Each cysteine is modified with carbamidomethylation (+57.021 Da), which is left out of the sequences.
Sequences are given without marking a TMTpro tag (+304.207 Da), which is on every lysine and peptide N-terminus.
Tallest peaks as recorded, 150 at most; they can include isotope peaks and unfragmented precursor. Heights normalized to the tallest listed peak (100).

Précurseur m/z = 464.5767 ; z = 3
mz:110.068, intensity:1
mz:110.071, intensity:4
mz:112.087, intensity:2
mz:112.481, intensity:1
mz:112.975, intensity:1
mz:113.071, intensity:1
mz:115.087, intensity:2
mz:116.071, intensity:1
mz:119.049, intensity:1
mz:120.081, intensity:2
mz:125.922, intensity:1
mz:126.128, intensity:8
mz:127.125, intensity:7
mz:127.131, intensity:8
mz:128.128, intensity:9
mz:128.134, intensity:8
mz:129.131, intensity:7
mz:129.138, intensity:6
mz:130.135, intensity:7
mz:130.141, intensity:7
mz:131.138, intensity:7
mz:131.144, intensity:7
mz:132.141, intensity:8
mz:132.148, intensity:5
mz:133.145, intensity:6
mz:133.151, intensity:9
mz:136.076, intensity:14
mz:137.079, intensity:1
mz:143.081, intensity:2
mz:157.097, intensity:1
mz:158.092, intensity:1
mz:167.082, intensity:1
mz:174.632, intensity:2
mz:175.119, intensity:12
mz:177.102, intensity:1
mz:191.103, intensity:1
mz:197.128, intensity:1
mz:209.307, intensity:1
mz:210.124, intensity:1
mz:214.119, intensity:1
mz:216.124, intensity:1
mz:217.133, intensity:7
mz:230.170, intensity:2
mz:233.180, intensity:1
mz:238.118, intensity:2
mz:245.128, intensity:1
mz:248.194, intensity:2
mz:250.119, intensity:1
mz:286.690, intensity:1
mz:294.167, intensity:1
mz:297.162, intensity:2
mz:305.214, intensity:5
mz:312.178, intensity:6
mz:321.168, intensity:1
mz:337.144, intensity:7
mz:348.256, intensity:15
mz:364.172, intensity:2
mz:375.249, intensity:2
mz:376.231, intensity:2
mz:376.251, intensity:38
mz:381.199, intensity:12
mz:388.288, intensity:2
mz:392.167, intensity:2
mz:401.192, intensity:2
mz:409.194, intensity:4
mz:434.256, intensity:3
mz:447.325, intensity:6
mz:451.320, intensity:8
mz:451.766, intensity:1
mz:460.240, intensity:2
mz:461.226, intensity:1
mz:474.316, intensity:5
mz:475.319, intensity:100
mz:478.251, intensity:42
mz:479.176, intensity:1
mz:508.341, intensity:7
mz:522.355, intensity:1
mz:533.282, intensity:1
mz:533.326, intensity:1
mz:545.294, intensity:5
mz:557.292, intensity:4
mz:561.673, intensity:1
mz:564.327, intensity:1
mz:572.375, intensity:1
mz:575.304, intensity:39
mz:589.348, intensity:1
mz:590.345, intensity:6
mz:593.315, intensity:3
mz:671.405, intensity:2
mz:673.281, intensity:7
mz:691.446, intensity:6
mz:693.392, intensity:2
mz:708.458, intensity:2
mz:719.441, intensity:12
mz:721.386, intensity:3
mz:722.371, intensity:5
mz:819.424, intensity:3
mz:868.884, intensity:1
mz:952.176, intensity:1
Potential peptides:
1. AVPFPPS(+79.97)HR 99%
Elemental formula: C55[13C]7H96N15[15N]2O17P | Calculated monoisotopic mass: 1390.7083 Da | Precursor mass error: -0.0 ppm | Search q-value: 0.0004 | Source protein: Protein phosphatase 3 catalytic subunit alpha (Ppp3ca, P63329) | Protein positions: 20-28 | Organism: Rattus norvegicus
Annotation: 475.319: b2; 478.251: y4-H3PO4; 575.304: y5-H3PO4; 376.251: b1; 348.256: a1; 175.119: y1; 381.199: y3-H3PO4; 719.441: b4; 133.151: reporter; 128.128: reporter; 132.141: reporter; 126.128: reporter; 127.131: reporter; 128.134: reporter; 130.135: reporter; 130.141: reporter; 131.138: reporter; 131.144: reporter; 337.144: y5++; 217.133: internal PF-CO; 129.131: reporter; 673.281: y5; 127.125: reporter; 447.325: a2; 312.178: y2; 133.145: reporter; 129.138: reporter; 691.446: a4; 132.148: reporter; 722.371: y6-H3PO4; 305.214: whole tag; 110.071: imm. H; 819.424: y7-H3PO4; 120.081: imm. F; 112.087: imm. R-NH3; 479.176: y3; 197.128: internal VP; 158.092: y1-NH3; 572.375: b3; 191.103: y3-H3PO4++; 245.128: internal PF; 294.167: y2-H2O

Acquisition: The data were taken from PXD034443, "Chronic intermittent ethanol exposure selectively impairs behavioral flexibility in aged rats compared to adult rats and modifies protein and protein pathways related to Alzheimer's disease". The sample under study is from Rattus norvegicus. Conditions of this sample: material: hippocampus; time: aged (70 weeks old at start); extract: phosphopeptide enrichment; tmt mix: ethanol gavage and water gavage rats; fraction: 4. Enzyme used for proteolysis: trypsin. Measurements were performed with Q Exactive HF as the instrument.